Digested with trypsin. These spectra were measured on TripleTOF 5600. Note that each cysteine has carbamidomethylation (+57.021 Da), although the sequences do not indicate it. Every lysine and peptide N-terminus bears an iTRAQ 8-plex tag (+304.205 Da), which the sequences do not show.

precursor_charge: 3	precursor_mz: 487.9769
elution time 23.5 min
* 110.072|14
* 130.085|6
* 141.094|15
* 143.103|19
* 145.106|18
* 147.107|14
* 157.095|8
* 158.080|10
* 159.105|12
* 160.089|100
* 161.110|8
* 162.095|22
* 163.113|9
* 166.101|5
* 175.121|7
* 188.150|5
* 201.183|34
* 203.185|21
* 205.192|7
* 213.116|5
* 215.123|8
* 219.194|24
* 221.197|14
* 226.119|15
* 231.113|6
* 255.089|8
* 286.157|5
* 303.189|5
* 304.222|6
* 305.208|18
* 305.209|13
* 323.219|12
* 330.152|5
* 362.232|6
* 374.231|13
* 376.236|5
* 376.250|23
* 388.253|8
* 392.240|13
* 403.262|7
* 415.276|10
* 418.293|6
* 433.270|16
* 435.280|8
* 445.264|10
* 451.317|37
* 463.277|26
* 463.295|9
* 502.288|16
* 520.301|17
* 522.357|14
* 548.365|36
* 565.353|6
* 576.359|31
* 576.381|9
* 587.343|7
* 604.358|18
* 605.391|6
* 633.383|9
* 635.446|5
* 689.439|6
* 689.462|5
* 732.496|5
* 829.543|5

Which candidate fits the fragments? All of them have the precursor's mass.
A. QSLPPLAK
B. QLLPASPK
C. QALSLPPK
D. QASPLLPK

QSLPPLAK, labeled A. b and y ions matched in the spectrum: 8 for A, 3 for B, 4 for C and 3 for D.

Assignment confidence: 99%
Fragment ions: 305.209 = tag ion; 415.276 = y(5)++; 433.270 = b(1); 451.317 = y(1); 502.288 = b(2)-H2O; 520.301 = b(2); 522.357 = y(2); 605.391 = a(3); 633.383 = b(3); 732.496 = y(4); 829.543 = y(5)